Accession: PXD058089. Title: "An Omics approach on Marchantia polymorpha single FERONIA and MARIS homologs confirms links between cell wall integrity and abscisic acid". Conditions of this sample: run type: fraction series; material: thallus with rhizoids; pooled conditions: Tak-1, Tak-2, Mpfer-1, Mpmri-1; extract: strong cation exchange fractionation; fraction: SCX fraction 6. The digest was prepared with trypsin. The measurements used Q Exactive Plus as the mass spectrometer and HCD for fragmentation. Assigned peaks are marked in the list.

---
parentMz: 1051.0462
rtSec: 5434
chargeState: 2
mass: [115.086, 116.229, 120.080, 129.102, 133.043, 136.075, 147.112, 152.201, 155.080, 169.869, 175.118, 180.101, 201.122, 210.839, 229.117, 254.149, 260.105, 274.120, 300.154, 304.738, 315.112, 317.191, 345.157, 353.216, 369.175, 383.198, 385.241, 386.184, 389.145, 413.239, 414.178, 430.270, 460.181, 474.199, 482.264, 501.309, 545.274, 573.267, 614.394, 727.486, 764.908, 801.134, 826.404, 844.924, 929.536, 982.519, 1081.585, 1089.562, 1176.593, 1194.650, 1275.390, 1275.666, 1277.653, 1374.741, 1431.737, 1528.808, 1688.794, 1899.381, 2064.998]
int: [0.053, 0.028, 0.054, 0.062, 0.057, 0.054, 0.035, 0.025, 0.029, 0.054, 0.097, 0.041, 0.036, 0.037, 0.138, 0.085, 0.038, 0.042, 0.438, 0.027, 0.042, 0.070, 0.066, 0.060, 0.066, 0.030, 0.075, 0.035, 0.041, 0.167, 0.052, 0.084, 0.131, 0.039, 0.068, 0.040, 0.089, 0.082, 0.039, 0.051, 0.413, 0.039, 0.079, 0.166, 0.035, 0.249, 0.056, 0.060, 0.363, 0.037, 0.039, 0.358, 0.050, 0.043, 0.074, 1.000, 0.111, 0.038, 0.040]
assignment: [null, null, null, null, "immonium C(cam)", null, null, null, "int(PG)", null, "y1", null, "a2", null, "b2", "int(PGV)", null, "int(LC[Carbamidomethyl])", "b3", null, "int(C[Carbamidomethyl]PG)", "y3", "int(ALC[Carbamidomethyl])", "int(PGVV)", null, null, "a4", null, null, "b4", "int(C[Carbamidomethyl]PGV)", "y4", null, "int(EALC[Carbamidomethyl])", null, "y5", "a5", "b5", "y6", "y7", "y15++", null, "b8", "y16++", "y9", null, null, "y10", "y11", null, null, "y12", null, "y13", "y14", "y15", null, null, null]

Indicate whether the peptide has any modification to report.
Yes, the peptide has carbamidomethylation on C5 and carbamidomethylation on C11.

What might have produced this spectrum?
VEALC[Carbamidomethyl]PGVVSC[Carbamidomethyl]SDILALAAR (99%)

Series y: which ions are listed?
y1, y3, y4, y5, y6, y7, y9, y10, y11, y12, y13, y14, y15 and y16.